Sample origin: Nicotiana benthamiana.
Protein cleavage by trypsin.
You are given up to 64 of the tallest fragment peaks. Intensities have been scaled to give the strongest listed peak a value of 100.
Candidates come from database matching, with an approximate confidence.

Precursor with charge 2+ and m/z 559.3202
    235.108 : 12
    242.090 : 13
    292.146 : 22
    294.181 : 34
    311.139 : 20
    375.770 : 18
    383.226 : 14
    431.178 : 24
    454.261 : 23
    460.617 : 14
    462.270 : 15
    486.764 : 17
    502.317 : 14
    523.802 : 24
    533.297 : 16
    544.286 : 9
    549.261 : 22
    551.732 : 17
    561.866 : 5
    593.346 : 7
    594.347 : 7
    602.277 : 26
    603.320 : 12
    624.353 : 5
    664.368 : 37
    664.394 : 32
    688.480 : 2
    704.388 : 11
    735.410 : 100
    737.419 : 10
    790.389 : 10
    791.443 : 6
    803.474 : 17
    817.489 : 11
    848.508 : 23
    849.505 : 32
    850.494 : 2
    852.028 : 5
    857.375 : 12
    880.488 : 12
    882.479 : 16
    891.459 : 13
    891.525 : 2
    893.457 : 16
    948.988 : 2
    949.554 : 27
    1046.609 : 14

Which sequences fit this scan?
APTIAAAAYLR, confident

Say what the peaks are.
y(5): 593.346
y(6) +A: 664.368
y(7) +A: 735.410
y(8) +I: 848.508
y(9) +T: 949.554
y(10) +P: 1046.609
y(10)++: 523.802
b(4): 383.226
b(5) +A: 454.261